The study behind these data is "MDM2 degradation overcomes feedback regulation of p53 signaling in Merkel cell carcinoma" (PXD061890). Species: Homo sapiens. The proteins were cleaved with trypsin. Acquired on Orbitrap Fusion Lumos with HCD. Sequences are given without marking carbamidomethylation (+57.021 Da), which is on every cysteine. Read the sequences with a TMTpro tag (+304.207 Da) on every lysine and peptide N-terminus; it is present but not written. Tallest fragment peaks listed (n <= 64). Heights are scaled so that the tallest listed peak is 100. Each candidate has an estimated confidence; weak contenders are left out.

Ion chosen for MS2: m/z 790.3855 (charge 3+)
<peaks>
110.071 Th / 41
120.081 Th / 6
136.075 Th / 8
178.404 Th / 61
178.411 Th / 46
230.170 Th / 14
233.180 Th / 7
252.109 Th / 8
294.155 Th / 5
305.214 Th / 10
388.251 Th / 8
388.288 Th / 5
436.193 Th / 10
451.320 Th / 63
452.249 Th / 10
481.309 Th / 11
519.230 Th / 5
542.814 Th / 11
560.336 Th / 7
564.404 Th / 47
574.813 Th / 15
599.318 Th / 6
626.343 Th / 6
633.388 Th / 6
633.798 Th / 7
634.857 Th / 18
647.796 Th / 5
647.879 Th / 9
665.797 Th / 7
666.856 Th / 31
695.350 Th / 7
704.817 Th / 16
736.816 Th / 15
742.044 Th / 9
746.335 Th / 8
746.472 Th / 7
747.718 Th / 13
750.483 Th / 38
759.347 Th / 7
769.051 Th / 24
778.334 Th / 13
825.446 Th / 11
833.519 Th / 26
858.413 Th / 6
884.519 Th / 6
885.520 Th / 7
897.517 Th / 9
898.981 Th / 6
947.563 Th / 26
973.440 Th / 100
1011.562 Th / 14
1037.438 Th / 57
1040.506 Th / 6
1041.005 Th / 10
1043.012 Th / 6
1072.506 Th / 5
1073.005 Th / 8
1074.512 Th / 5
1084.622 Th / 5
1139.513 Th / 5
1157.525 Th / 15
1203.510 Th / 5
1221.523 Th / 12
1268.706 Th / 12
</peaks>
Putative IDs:
#1 M(ox)FCYDPSHNM(ox)WLK	0.99
Mods: oxidation on M1 and oxidation on M10 | Formula: C94[13C]14H159N21[15N]4O28S3 | Explained intensity: 64% | Bonds covered: 10 of 12 | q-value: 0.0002 | Taxon: Homo sapiens | Precursor neutral mass: 2368.135 Da | Residues whose order the peaks leave open: Y4-D5, P6-S7
Explained peaks:
- imm. H, 110.071
- imm. F, 120.081
- imm. Y, 136.075
- tag ion, 305.214
- int(PSHN), 436.193
- y1, 451.320
- b1, 452.249
- y6-CH4SO++, 542.814
- y2, 564.404
- y6++, 574.813
- b2, 599.318
- y8-CH4SO++, 634.857
- y8++, 666.856
- b3-CH4SO, 695.350
- b9++, 736.816
- y3, 750.483
- b3, 759.347
- prec-CH4SO+++, 769.051
- y4-CH4SO, 833.519
- b4-CH4SO, 858.413
- y4, 897.517
- y5-CH4SO, 947.563
- b5-CH4SO, 973.440
- y5, 1011.562
- b5, 1037.438
- y6-CH4SO, 1084.622
- b7-CH4SO, 1157.525
- b7-H2O, 1203.510
- b7, 1221.523
- y8-CH4SO, 1268.706